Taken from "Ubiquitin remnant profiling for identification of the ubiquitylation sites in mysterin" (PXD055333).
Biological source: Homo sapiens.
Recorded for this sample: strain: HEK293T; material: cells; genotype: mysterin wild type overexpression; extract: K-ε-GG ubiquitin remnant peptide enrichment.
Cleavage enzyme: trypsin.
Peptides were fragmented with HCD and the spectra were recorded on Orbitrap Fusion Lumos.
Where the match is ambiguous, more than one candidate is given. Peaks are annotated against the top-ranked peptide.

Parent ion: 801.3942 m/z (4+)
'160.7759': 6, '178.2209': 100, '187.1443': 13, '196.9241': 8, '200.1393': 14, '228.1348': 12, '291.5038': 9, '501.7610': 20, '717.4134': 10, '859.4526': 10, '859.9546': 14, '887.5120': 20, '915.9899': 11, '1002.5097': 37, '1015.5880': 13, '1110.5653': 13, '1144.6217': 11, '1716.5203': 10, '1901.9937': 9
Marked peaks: 187.14: y3(2+), 717.41: y7, 887.51: y9, 1015.59: y10, 1144.62: y11, 859.45: y15(2+), 915.99: y16(2+), 228.13: b2, 200.14: a2, 859.95: y15(2+) 13C
Candidate peptides:
- NLTEDNSQNQDLIAK(gg)MEEQGLADASLLK 0.90
Mods: a diglycine remnant of ubiquitin on K15
Chemical formula: C132H220N38O52S
Precursor mass error: +0.5 ppm
Matched intensity: 38%
Bond coverage: 8 of 27
Protein: Ataxin-10 (ATXN10, Q9UBB4)
Protein positions: 424-451
Neutral mass: 3201.548 Da